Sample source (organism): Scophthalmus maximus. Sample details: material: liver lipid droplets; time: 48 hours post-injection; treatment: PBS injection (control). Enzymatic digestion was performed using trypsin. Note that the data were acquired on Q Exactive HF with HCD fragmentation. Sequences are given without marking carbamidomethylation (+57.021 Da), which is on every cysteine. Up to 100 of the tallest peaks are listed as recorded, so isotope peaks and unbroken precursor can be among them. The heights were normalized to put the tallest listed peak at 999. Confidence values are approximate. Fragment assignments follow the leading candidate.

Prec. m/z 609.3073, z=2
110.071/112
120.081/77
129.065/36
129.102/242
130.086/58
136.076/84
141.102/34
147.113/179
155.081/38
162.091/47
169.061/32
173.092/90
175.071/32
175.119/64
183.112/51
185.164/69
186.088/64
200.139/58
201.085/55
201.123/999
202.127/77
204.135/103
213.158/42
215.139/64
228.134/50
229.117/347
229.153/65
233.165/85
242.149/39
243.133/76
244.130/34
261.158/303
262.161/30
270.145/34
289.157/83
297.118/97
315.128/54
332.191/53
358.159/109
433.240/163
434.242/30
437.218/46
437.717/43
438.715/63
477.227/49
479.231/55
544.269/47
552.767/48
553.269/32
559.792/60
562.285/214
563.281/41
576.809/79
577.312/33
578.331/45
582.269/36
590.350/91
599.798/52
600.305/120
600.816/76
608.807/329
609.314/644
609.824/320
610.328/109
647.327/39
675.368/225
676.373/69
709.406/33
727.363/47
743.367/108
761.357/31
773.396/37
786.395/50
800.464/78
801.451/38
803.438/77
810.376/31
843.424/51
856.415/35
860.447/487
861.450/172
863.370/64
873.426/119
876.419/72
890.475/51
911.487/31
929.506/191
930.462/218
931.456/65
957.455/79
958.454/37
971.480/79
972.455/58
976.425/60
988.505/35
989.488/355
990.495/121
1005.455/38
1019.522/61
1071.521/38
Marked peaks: {"147.113": "y1", "261.158": "y2", "332.191": "y3", "433.240": "y4", "562.285": "y5", "675.368": "y6", "803.438": "y7", "860.447": "y8", "989.488": "y9", "229.117": "b2", "358.159": "b3", "957.455": "b9", "129.102": "y1-H2O", "130.086": "y1-NH3", "244.130": "y2-NH3", "544.269": "y5-H2O", "786.395": "y7-NH3", "843.424": "y8-NH3", "971.480": "y9-H2O", "972.455": "y9-NH3", "201.123": "a2", "600.305": "precursor-H2O^2", "155.081": "internal TA-H2O", "173.092": "internal TA", "186.088": "internal GQ", "215.139": "internal LE-CO", "242.149": "internal QI", "243.133": "internal LE", "297.118": "internal EGQ-H2O", "315.128": "internal EGQ", "202.127": "a2+i", "262.161": "y2+i", "434.242": "y4+i", "676.373": "y6+i", "861.450": "y8+i", "958.454": "b9+i", "990.495": "y9+i"}
Possible identities:
* DLEGQIETANK (0.99)
Molecular formula: C50H84N14O21
Theoretical neutral mass: 1216.5935 Da
Mass error: +5.3 ppm
Intensity explained: 52%
Bond coverage: 9 of 10
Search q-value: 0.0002
Precursor neutral mass: 1216.600 Da
Residues the ladder does not order: D1-L2